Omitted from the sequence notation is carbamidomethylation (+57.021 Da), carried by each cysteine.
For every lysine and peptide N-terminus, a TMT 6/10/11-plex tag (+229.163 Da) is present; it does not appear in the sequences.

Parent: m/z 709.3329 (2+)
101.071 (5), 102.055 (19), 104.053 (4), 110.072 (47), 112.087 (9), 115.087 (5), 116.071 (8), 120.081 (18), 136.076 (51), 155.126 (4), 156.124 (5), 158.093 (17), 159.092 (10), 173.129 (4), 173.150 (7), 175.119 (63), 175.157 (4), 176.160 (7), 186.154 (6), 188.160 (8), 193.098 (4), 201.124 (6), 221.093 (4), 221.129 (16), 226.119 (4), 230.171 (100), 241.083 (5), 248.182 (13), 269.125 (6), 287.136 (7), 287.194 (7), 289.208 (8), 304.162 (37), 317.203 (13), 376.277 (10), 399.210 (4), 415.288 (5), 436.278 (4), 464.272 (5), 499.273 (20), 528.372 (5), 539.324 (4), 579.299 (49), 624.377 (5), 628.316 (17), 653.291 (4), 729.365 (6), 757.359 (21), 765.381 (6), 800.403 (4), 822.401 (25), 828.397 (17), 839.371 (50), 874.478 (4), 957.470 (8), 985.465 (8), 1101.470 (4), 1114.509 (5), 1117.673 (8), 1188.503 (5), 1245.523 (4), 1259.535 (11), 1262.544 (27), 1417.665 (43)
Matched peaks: 175.119 = y1 | 304.162 = y2 | 653.291 = y5 | 839.371 = y6 | 1101.470 = y8 | 317.203 = b1 | 464.272 = b2 | 579.299 = b3 | 765.381 = b4 | 822.401 = b5 | 985.465 = b6 | 1114.509 = b7 | 158.093 = y1-NH3 | 287.136 = y2-NH3 | 289.208 = a1 | 436.278 = a2 | 957.470 = a6 | 1417.665 = precursor | 193.098 = GY-CO internal | 221.093 = GY internal | 102.055 = imm. E | 112.087 = imm. R-NH3 | 120.081 = imm. F | 136.076 = imm. Y | 159.092 = imm. W | 230.171 = intact tag
Hits: {"SFDWGYEER": "99%"}
Mods: only the fixed ones
Bonds covered: 8 of 8
Protein match: Negative elongation factor E (NELFE, P18615)
Order not shown by the fragments: none

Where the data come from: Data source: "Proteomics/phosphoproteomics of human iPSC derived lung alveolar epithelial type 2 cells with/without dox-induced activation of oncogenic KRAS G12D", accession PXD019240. Sampled organism(s): Homo sapiens. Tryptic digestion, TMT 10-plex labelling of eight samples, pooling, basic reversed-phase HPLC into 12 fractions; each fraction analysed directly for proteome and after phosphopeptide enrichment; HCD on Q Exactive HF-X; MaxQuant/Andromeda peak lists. Sample conditions: strain: iPSC line with NKX2-1 GFP and SFTPC tdTomato reporters; material: iPSC-derived alveolar epithelial type 2 cells; genotype: doxycycline-inducible KRAS G12D in AAVS1; extract: whole proteome; tmt mix: doxycycline vs vehicle. Proteins were subjected to digestion with trypsin. Spectra from Q Exactive HF-X. The peak lists were processed by MaxQuant, which moves fragments of known charge to their 1+ m/z.